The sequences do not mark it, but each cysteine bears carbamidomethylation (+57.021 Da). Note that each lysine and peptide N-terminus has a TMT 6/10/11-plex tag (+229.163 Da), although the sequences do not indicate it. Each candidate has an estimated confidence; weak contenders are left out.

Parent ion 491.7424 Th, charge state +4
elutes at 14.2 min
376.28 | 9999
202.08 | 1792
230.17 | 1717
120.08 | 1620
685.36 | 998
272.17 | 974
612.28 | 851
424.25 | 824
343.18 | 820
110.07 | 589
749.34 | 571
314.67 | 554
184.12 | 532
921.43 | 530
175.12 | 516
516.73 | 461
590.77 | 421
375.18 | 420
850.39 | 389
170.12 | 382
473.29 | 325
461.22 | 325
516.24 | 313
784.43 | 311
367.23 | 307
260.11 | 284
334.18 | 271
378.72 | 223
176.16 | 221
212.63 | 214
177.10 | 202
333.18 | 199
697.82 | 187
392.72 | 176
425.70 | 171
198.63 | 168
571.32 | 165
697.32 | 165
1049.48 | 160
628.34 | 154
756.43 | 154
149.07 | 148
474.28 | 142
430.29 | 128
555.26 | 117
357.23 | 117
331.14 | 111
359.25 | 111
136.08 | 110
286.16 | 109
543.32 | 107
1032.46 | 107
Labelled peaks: y1 = 175.12, y4 = 555.26, y5 = 612.28, y6 = 749.34, y6^2 = 375.18, y7 = 850.39, y7^2 = 425.70, y8 = 921.43, y8^2 = 461.22, y9 = 1049.48, y10^2 = 590.77, y13^2 = 697.32, b1 = 367.23, b1^2 = 184.12, b2 = 424.25, b2^2 = 212.63, b3 = 571.32, b3^2 = 286.16, b4 = 628.34, b4^2 = 314.67, b5 = 685.36, b5^2 = 343.18, b6 = 784.43, b6^2 = 392.72, y9-17 = 1032.46, y9-18^2 = 516.24, y9-17^2 = 516.73, b5-18^2 = 334.18, a3 = 543.32, a6 = 756.43, internal MQ = 260.11, internal MQA = 331.14, Imm-H = 110.07, Imm-F = 120.08, whole tag = 230.17, y13^2 13C = 697.82
Possible peptides:
1. HGFGGVMQATHGQHN(+0.98)R | likely, 75%
2. HGFGGVMQATHGQ(+0.98)HNR | long shot, 20%
Observed mass: 1962.940 Da

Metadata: This one is from Chryseobacterium sp. P567. Protease: trypsin. Which instrument and fragmentation? Orbitrap Exploris 480 and HCD.